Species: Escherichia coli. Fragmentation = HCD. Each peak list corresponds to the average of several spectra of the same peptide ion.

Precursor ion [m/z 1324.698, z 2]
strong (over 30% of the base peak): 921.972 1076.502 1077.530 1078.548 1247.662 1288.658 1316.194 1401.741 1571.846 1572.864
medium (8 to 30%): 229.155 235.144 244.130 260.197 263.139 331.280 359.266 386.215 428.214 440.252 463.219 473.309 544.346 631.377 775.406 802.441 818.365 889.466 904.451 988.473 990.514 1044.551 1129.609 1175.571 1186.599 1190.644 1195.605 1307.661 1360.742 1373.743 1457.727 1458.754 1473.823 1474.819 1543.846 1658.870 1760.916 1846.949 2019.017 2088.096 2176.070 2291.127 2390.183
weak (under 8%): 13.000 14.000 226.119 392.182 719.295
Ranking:
  YVEAVGREGDVLLGISTSGNSANVIK | high
PTMs: none; Formula: C114H190N32O40; Backbone bonds with an ion: 19 of 25; Protein's organism: Escherichia coli
Fragment ions: 235.144 [a(2)], 260.197 [y(2)], 263.139 [b(2)], 359.266 [y(3)], 392.182 [b(3)], 463.219 [b(4)], 473.309 [y(4)], 544.346 [y(5)], 631.377 [y(6)], 775.406 [b(7)], 802.441 [y(8)], 889.466 [y(9)], 904.451 [b(8)], 990.514 [y(10)], 1076.502 [b(10)], 1175.571 [b(11)], 1186.599 [b(24)-NH3²⁺], 1190.644 [y(12)], 1247.662 [y(13)], 1288.658 [b(12)], 1316.194 [p-NH3²⁺], 1360.742 [y(14)], 1373.743 [a(13)], 1401.741 [b(13)], 1458.754 [b(14)], 1473.823 [y(15)], 1474.819 [y(15) 13C], 1543.846 [a(15)], 1571.846 [b(15)], 1572.864 [b(15) 13C], 1658.870 [b(16)], 1846.949 [b(18)], 2176.070 [b(22)]